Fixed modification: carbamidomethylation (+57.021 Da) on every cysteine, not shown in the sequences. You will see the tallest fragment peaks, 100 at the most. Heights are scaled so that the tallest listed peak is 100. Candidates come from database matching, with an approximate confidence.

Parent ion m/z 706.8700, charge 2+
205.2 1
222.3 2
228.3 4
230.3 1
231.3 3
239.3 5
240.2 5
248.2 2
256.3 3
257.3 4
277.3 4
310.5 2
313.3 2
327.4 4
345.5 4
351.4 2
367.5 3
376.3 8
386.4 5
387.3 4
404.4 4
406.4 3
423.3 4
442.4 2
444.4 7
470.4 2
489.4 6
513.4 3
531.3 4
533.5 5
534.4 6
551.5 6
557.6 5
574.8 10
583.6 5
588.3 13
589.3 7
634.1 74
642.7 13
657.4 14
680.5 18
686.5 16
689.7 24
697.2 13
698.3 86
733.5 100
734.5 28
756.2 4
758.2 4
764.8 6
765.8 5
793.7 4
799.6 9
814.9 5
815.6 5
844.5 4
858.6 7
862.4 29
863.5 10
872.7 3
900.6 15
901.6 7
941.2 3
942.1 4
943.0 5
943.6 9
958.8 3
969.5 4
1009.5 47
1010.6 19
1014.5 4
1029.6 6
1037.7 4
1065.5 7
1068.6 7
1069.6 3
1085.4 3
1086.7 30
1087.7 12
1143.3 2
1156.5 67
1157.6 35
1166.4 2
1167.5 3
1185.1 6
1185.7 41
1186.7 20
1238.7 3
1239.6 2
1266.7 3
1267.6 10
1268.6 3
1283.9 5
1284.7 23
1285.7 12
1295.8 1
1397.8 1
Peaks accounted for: 239.3 -> b2-H2O, 257.3 -> b2, 376.3 -> a3 or y3, 404.4 -> b3, 489.4 -> y4, 534.4 -> b4-NH3, 634.1 -> y10-H2O²⁺, 642.7 -> y10²⁺, 680.5 -> b5, 698.3 -> p-H2O²⁺, 733.5 -> y6, 734.5 -> y6+i, 844.5 -> y7-H2O, 862.4 -> y7, 863.5 -> y7+i, 1009.5 -> y8, 1010.6 -> y8+i, 1037.7 -> b8, 1156.5 -> y9, 1157.6 -> y9+i, 1238.7 -> b10, 1239.6 -> b10+i, 1266.7 -> y10-H2O, 1267.6 -> y10-NH3, 1268.6 -> y10-NH3+i, 1284.7 -> y10, 1285.7 -> y10+i
Best candidate: KQFFEPFINSR
ID confidence: very high, 99%
Modifications: none
Formula: C67H97N17O17
Calculated monoisotopic mass: 1411.7248 Da
Mass error: +0.4 ppm
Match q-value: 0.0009
Source protein: Phycobiliprotein ApcE (apcE, O68973)
Protein positions: 327-337
Residues whose order the peaks leave open: P6-F7, N9-S10

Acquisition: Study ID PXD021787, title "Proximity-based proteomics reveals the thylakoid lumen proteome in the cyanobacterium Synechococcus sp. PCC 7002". Species in the dataset: Synechococcus sp. and Picosynechococcus sp. PCC 7002. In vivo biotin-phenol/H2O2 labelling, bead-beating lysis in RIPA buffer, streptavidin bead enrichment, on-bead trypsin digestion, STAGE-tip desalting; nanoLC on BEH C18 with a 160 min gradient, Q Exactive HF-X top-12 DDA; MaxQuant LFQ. Sample conditions: strain: PCC 7002; material: cells; medium: A+ medium, 37 °C, continuous light; treatment: biotin-phenol 2.5 mM 30 min then H2O2 10 mM 1 min (APEX2 labelling); extract: streptavidin enrichment of biotinylated proteins, on-bead trypsin digest. The proteins were cleaved with trypsin. Data were collected on Q Exactive HF-X. Expect fragment mass errors of up to 0.5 m/z.